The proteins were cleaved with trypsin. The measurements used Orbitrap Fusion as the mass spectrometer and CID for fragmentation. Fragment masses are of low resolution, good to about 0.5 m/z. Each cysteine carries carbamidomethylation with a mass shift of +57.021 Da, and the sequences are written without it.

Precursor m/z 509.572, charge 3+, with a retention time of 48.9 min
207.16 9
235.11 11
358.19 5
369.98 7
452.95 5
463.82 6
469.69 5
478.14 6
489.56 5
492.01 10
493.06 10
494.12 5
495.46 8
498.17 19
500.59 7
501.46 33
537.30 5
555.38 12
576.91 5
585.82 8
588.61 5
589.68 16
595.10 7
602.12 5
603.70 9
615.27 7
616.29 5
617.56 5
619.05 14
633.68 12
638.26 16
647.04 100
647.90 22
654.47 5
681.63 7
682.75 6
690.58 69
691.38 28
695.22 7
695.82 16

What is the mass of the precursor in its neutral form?
From (m/z − 1.00728) × 3 we get 1525.694 Da.

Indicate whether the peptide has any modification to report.
No reportable modification.

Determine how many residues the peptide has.
12 amino acid residues.

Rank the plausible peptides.
FSDYFEHDEPLK, near certain

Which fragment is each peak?
207.16 is a2, 235.11 is b2, 369.98 is y6²⁺, 463.82 is b7²⁺, 585.82 is b9²⁺, 589.68 is y9²⁺, 647.04 is y10²⁺, 690.58 is y11²⁺

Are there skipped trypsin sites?
No.

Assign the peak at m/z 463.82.
What appears at m/z 463.82 is b7²⁺, namely the first 7 residues (FSDYFEH), charge 2+.